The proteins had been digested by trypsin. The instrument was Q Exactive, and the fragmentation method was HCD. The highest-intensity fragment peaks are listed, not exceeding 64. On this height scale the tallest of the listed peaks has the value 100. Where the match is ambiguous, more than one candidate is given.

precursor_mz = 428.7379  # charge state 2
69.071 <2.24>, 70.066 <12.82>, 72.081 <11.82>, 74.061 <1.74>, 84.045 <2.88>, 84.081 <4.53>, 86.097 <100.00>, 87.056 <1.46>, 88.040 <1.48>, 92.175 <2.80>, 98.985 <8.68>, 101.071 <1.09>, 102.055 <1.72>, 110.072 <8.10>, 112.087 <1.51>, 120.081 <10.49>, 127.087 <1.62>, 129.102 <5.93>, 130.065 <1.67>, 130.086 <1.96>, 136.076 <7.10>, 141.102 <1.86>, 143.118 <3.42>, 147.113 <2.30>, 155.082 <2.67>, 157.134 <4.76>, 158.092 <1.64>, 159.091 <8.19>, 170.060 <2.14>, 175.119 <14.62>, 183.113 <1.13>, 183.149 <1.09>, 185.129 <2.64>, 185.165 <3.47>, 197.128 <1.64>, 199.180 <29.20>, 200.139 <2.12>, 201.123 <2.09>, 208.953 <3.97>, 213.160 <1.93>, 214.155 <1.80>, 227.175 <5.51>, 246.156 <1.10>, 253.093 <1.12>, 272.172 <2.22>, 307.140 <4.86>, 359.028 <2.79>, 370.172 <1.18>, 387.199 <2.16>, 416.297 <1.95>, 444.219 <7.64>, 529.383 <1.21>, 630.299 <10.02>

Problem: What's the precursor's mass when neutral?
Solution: 855.461 Da. Working: subtract the proton mass 1.00728 from the m/z, then multiply by 2.

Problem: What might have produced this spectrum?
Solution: IIWGPDR [95%]

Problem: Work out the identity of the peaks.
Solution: Imm-P (70.066), Imm-L/I (86.097), Imm-D (88.040), Imm-R-NH3 (112.087), int GP-CO (127.087), int GP (155.082), y1-NH3 (158.092), Imm-W (159.091), y1 (175.119), a2 (199.180), b2 (227.175), y5-NH3++ (307.140), y3-NH3 (370.172), y3 (387.199), y4 (444.219), y5 (630.299)

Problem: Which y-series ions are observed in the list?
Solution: y1, y3, y4 and y5.

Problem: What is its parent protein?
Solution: Quinolinate synthase (nadA, B6EGK6), residues 173 to 179.

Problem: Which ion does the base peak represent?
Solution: That's Imm-L/I at m/z 86.097, in other words the immonium ion of leucine or isoleucine.

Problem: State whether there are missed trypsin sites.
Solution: No.